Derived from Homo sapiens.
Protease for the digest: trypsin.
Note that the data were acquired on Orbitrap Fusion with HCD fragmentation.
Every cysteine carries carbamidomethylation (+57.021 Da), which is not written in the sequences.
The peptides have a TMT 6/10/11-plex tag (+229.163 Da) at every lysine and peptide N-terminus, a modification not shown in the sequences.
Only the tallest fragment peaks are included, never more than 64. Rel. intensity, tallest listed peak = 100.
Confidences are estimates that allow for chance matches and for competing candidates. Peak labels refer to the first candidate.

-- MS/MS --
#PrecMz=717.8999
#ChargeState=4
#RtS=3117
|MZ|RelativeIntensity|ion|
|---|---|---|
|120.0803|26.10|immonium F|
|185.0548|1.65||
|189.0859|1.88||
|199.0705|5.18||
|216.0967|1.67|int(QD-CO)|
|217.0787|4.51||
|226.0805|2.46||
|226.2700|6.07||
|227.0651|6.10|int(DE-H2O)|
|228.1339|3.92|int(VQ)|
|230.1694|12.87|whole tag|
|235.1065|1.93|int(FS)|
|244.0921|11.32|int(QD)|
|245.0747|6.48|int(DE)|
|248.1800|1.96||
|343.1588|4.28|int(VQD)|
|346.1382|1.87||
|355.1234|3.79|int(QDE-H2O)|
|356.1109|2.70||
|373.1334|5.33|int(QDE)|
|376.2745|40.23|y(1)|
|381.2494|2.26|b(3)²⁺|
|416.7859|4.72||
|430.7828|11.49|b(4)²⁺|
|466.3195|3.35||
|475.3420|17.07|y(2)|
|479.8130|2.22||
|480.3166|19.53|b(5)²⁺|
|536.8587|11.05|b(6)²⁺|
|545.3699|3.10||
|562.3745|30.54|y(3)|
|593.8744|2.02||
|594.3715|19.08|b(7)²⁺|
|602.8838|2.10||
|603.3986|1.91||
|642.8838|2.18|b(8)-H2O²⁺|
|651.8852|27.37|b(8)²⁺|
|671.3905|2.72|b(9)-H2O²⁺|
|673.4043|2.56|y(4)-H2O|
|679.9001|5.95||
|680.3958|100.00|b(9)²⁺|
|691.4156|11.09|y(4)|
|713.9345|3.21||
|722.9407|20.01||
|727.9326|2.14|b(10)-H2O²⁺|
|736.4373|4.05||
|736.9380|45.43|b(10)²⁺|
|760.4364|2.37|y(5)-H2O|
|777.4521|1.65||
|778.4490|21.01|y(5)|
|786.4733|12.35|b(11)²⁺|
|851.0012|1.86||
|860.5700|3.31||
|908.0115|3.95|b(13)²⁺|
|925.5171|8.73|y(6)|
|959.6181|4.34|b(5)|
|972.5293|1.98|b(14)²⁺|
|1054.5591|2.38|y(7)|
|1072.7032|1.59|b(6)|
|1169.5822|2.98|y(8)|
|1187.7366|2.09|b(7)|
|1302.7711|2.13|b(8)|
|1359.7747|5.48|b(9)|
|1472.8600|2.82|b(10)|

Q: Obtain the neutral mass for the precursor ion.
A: Result 2867.570 Da; calc: (m/z − 1.00728) × 4.

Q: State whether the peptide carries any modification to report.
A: No reportable modification.

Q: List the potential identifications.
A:
* KSSVVLDDGLVQDEFSESVK, probability 0.99

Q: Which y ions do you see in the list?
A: y1, y2, y3, y4, y5, y6, y7 and y8.

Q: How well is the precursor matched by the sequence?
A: With a calculated m/z of 717.9007, the error comes to -1.1 ppm.

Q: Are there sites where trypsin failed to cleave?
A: Missed cleavage count: 1; located after K1.

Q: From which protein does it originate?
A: Leucyl-cystinyl aminopeptidase (LNPEP, Q9UIQ6), residues 334 to 353.